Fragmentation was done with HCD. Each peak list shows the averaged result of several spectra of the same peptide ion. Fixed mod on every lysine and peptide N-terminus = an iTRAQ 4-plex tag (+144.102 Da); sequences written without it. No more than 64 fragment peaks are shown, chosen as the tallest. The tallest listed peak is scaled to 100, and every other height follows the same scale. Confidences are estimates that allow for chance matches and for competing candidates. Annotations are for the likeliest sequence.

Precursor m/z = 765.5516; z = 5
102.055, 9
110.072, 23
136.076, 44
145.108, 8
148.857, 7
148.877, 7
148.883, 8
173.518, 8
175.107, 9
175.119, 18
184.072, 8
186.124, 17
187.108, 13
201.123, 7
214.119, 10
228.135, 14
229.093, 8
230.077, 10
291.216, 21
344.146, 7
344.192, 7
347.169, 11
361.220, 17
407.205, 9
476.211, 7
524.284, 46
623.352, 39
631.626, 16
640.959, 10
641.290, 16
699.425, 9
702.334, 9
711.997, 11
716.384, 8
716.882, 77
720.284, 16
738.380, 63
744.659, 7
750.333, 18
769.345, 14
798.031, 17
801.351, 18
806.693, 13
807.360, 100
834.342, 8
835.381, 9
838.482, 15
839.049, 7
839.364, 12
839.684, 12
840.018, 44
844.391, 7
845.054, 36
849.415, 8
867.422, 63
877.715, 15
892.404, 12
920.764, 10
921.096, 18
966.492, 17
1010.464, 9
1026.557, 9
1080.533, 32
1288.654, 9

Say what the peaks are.
175.119 is y1; 361.220 is y3; 524.284 is y4; 623.352 is y5; 738.380 is y6; 867.422 is y7; 966.492 is y8; 1080.533 is y9; 347.169 is b2; 476.211 is b3; 720.284 is b5; 744.659 is b16+++; 840.018 is b19+++; 877.715 is b20+++; 344.192 is y3-NH3; 849.415 is y7-H2O; 702.334 is b10-H3PO4++; 835.381 is b12-H3PO4++; 892.404 is b13-H3PO4++; 1010.464 is b15-H3PO4++; 186.124 is int. VN-CO; 187.108 is int. SV; 214.119 is int. VN; 228.135 is int. NL; 230.077 is int. DN; 344.146 is int. VED; 102.055 is imm(E); 110.072 is imm(H); 136.076 is imm(Y); 145.108 is cleaved tag

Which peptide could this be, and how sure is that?
SDEEDNES[+79.9663]VKHENHVNDGNLLNVEDVYSVR, 99%

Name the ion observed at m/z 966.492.
m/z 966.492 is assigned as y8, that is, the last 8 residues (VEDVYSVR), charge 1+.

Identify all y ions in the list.
y1, y3, y4, y5, y6, y7, y8 and y9.

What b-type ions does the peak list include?
b2, b3, b5, b16, b19 and b20.